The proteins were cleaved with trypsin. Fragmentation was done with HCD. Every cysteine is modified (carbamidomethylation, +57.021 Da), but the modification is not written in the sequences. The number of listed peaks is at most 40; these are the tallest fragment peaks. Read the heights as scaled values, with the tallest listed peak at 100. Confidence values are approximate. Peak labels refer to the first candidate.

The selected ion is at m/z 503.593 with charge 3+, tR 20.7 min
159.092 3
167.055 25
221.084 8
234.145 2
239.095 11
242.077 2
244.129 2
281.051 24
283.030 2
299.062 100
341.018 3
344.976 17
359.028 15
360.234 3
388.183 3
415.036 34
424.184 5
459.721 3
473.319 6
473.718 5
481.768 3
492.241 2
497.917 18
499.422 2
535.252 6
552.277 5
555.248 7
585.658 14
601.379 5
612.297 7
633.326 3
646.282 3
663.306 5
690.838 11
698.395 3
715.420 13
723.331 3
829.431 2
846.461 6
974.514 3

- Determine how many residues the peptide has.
  It contains 13 residues.

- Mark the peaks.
  360.234  y3 +RGK
473.319  y4 +L
601.379  y5 +Q
715.420  y6 +N
846.461  y7 +M
974.514  y8 +Q
633.326  y11++ +SGF
690.838  y12++ +D
244.129  b2 +KD
388.183  b4 +SG
535.252  b5 +F
663.306  b6 +Q
698.395  y6-NH3
829.431  y7-NH3
646.282  b6-NH3
497.917  precursor-NH3+++

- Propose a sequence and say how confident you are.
  KDSGFQMNQLRGK
Confidence: very high, 99%
Other possibilities: none

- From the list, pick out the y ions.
  y3, y4, y5, y6, y7, y8, y11 and y12.

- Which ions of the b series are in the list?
  b2, b4, b5 and b6.

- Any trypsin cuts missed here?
  Yes: after K1 and R11 (2 in all).

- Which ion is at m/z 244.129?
  mz=244.129; ion=b2; description=the first 2 residues (KD), charge 1+